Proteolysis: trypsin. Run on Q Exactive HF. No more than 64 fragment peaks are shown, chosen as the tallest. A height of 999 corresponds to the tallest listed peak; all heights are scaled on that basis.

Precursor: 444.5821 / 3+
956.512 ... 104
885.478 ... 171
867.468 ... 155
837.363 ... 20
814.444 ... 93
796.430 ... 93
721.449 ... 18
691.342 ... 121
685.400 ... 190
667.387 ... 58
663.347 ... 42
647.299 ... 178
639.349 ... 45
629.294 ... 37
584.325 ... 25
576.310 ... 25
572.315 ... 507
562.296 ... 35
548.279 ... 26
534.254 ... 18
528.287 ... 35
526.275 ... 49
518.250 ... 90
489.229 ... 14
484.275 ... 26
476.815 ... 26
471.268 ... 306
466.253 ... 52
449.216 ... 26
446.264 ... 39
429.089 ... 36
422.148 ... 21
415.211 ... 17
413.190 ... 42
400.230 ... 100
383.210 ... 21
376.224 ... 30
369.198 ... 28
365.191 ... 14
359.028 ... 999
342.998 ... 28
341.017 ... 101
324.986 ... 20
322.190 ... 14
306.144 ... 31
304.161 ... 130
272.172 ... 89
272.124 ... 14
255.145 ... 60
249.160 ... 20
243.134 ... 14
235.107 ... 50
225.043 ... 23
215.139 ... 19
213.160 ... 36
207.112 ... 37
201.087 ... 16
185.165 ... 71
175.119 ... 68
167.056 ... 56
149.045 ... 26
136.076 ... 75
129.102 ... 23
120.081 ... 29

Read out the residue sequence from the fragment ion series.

Converting the precursor at m/z 444.5821 (3+) to neutral mass gives 1330.724 Da.

y series from the C-terminal end, starting value H2O + H+ (19.018):
y1 175.119: +156.101 = R
y2 272.172: +97.053 = P
y3 400.230: +128.058 = Q
y4 471.268: +71.038 = A
y5 572.315: +101.047 = T
y6 685.400: +113.085 = L/I
y7 814.444: +129.044 = E
y8 885.478: +71.034 = A
y9 956.512: +71.034 = A
Mass difference, last y ion to MH+: 375.22 = an unread stretch

Here is the b series, read from the N-terminus and starting from a proton (1.007):
b2 213.160: +212.153 = perhaps L/I + V (order unknown)
b3 376.224: +163.064 = Y

These singly charged ions give only part of the sequence: [212.153 Da]YAAELTAQPR. Any L could be I.

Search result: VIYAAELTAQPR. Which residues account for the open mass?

The gap of 212.153 is VI, calculated 212.152.
The whole peptide comes to 1330.725 Da, against 1330.724 measured.

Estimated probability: 0.99
Identified fragments: 572.315 y5 | 471.268 y4 | 685.400 y6 | 885.478 y8 | 867.468 y8-H2O | 956.512 y9 | 400.230 y3 | 796.430 y7-H2O | 814.444 y7 | 272.172 y2 | 136.076 immonium Y | 185.165 a2 | 175.119 y1 | 255.145 y2-NH3 | 667.387 y6-H2O | 235.107 internal YA | 207.112 internal YA-CO | 213.160 b2 | 306.144 internal YAA | 376.224 b3 | 215.139 internal LT | 201.087 internal AE | 243.134 internal EL | 272.124 internal AAE